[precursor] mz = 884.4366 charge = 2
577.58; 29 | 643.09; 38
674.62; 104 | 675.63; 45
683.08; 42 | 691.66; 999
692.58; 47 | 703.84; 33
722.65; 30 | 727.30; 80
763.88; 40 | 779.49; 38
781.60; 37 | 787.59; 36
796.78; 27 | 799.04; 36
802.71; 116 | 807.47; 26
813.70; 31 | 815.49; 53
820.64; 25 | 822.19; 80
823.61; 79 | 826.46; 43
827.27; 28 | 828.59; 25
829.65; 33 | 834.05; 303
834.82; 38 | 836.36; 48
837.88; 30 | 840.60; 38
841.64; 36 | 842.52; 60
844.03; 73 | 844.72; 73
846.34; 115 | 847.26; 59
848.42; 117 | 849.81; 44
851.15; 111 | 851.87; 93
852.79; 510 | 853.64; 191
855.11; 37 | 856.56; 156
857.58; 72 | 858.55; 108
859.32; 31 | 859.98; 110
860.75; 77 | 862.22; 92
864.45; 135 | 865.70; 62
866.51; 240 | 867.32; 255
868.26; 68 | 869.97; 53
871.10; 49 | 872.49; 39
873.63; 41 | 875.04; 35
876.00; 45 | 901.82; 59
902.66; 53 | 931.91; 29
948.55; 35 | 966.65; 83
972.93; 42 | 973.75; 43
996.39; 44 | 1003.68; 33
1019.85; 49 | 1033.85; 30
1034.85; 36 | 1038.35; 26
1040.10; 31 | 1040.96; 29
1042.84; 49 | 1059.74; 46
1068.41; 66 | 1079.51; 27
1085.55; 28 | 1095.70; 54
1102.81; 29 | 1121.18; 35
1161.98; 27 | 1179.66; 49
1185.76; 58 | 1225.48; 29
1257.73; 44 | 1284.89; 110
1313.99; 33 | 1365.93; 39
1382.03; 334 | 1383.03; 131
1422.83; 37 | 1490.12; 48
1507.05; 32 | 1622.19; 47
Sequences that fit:
  GGSNAPPQSAVQGQQVDK (confident)
PTMs: none; Formula: C72H118N24O28; Precursor error: +2.2 ppm; Bond coverage: 8 of 17; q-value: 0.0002; Stretches of unproven order: G1-N4, P7-Q8, S9-A10, G13-V16, D17-K18
Explained peaks:
y13++ or b8-H2O 691.66
y13 1382.03
y13 iso1 1383.03
y7 802.71
y12 1284.89
y6 674.62
b11 966.65
y14++ 727.30
y8 901.82
y10 1059.74
y6 iso1 675.63
b9-NH3 779.49
b16 1507.05

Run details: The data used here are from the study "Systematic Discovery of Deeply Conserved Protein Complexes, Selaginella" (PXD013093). Species of origin: Selaginella moellendorffii. enzyme=trypsin. Data acquired on Orbitrap Fusion Lumos. Low-resolution MS/MS; allow 0.5 m/z on fragment masses.